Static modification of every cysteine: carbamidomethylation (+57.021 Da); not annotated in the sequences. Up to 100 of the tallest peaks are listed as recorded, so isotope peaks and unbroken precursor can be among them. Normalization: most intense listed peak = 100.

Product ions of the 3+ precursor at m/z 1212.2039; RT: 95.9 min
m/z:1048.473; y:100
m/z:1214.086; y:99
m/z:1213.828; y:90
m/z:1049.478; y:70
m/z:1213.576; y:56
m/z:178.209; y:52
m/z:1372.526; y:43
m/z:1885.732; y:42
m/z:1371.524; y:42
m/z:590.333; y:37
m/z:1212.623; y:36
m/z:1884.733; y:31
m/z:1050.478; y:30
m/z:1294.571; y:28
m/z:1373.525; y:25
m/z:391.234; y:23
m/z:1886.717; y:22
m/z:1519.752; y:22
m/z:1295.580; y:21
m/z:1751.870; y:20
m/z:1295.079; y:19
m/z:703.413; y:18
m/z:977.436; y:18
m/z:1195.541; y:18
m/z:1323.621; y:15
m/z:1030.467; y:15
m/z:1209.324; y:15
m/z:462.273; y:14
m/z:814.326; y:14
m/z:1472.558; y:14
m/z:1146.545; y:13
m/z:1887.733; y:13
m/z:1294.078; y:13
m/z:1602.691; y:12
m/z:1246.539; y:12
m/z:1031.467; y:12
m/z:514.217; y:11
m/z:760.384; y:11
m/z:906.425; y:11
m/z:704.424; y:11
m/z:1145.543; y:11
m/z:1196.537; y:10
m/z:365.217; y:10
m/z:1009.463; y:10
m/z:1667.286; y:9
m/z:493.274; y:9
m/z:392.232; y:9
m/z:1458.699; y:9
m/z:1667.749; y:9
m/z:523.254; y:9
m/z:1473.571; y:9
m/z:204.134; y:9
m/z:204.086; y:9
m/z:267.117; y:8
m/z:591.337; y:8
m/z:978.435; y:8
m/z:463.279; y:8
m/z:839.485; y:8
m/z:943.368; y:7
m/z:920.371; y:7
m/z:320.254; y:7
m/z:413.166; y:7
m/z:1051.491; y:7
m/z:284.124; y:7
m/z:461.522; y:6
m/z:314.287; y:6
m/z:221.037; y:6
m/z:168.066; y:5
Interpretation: KCSGTEGSVAAPPPVAQLPDAETPSEEDCMFGN(deam)GK (prob. 85%)
PTMs: deamidation on N33 | Molecular formula: C151H236N40O58S3 | Theoretical neutral mass: 3633.5909 Da | Mass error: -0.3 ppm | Protein's organism: Macaca mulatta | Residues whose order the peaks leave open: K1-A10, P13-L18, P19-E22, P24-D28, C29-M30, F31-N33, G34-K35
Annotation: 204.134: y_2, 284.124: int PDA, 365.217: int PPVA, 391.234: int PPPV, 413.166: int PDAE, 462.273: int PPPVA, 463.279: int PPPVA 13C, 514.217: int PDAET, 523.254: y_5, 590.333: int PPPVAQ, 591.337: int PPPVAQ 13C, 814.326: y_7, 977.436: b_10, 978.435: b_10 13C, 1030.467: b_11-H2O, 1031.467: b_11-H2O 13C, 1048.473: b_11, 1049.478: b_11 13C, 1050.478: b_11 13C2, 1145.543: b_12, 1146.545: b_12 13C, 1294.078: y_24^2+, 1294.571: y_24^2+ 13C, 1295.079: y_24^2+ 13C2, 1295.580: y_24^2+ 13C3, 1371.524: y_12, 1372.526: y_12 13C, 1373.525: y_12 13C2, 1472.558: y_13, 1473.571: y_13 13C, 1884.733: y_17, 1885.732: y_17 13C

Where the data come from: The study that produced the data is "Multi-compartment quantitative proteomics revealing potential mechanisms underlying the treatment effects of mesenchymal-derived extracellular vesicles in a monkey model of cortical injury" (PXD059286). Organism: Macaca mulatta. The sample: material: depleted plasma; health: cortical injury of primary motor cortex; time: 14 days after injury (before second infusion). The proteins had been digested by trypsin. For these measurements the instrument was Orbitrap Fusion Lumos and fragmentation was done by HCD.